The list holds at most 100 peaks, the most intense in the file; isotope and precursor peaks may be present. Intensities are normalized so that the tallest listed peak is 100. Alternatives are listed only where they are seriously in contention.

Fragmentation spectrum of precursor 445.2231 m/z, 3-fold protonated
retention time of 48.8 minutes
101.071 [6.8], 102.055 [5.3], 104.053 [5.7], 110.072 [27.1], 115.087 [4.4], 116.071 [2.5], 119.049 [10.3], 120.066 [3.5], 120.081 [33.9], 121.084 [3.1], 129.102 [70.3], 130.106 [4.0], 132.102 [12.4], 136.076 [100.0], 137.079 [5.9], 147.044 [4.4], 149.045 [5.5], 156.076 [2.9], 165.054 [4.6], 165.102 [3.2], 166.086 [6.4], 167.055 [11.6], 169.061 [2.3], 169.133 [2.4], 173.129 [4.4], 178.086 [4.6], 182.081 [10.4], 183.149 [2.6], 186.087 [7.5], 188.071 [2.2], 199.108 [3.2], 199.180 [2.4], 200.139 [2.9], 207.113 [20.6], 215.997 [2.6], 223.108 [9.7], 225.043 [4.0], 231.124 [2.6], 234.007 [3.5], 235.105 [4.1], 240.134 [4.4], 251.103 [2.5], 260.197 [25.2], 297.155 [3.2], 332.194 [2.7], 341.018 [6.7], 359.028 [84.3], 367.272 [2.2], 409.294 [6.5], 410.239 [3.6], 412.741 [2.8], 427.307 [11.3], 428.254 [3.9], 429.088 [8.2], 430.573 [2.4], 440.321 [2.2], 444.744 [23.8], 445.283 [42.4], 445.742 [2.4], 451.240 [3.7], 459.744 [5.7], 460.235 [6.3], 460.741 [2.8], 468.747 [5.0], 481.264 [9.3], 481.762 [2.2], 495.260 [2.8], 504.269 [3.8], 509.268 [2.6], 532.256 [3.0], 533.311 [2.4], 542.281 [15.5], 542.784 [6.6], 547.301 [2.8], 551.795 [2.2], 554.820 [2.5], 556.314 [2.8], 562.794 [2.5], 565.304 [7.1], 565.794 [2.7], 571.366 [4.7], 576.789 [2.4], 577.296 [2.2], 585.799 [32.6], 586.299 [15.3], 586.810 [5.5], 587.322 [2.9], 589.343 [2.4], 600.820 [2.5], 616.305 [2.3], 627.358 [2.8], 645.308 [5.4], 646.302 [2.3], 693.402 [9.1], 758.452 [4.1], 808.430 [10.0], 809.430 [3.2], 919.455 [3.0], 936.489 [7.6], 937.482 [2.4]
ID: YSFQDKRNLY (99%)
PTMs: none | Molecular formula: C61H88N16O18 | Calculated mass: 1332.6463 Da | Precursor mass error: +0.9 ppm | Explained intensity: 35% | Bonds covered: 7 of 9 | From protein: Serine/threonine-protein kinase 38-like (STK38L, Q9Y2H1) | Organism: Homo sapiens
Annotated peaks: y1 at 182.08 | y4 at 565.30 | y5 at 693.40 | y6 at 808.43 | y7 at 936.49 | y7²⁺ at 468.75 | y8²⁺ at 542.28 | y9²⁺ at 585.80 | b2 at 251.10 | b9²⁺ at 576.79 | y4-H2O at 547.30 | y7-NH3 at 919.46 | y7-H2O²⁺ at 459.74 | y7-NH3²⁺ at 460.24 | a2 at 223.11 | Imm-Q at 101.07 | Imm-F at 120.08 | Imm-Y at 136.08 | Imm-F isotope at 121.08 | Imm-Y isotope at 137.08 | y7-NH3²⁺ isotope at 460.74 | y8²⁺ isotope at 542.78 | b9²⁺ isotope at 577.30 | y9²⁺ isotope at 586.30 | y6 isotope at 809.43

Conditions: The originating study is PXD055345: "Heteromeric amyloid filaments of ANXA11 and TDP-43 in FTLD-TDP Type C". The specimen is from Homo sapiens. Sample details: material: prefrontal cortex, sarkosyl-insoluble filament extract; clinical group: FTLD-TDP type C; extract: sarkosyl-insoluble, chymotrypsin digest; fraction: 4. Digestion of the proteins employed chymotrypsin. MS/MS on Q Exactive Plus, fragmentation by HCD.